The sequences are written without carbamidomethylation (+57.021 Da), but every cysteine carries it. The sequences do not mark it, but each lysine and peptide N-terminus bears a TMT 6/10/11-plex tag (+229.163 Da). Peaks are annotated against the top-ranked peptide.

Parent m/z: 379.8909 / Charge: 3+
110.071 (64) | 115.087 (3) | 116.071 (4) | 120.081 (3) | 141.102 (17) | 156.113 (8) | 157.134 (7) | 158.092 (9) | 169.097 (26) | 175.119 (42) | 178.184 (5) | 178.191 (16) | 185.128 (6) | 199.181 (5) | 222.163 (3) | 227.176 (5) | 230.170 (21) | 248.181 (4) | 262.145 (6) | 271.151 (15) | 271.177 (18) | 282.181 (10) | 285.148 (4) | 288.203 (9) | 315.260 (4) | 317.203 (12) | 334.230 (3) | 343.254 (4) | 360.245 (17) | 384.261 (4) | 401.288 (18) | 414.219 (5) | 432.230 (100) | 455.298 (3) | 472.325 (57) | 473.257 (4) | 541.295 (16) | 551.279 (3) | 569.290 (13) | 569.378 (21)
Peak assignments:
y1	175.119
y2	288.203
y3	401.288
y4	472.325
y5	569.378
b1	317.203
b2	432.230
b3	569.290
b3(2+)	285.148
y1-17	158.092
y2-17	271.177
y3-17	384.261
y4-17	455.298
b2-18	414.219
b3-18	551.279
a3	541.295
int PA-28	141.102
int AI-28	157.134
int PA	169.097
int AI	185.128
int IL-28	199.181
int IL	227.176
int PAI	282.181
immonium H	110.071
cleaved tag	230.170
Assignment: SDHPAILR
ID confidence: confident, 99%
Other contenders: none
PTMs: only the fixed ones
Chemical formula: C47[13C]4H85N14[15N]O14
Calculated monoisotopic mass: 1136.6505 Da
Precursor error: +0.3 ppm
Intensity explained: 83%
Bonds covered: 7 of 7
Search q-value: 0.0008
From protein: Platelet-derived growth factor receptor beta (PDGFRB, P09619)
Location: 980-987
Taxon: Homo sapiens

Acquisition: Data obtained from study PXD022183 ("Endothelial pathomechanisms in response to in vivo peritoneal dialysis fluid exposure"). Species: Homo sapiens. The enzyme used for digestion was trypsin. Spectra were acquired by HCD fragmentation; the instrument was Q Exactive.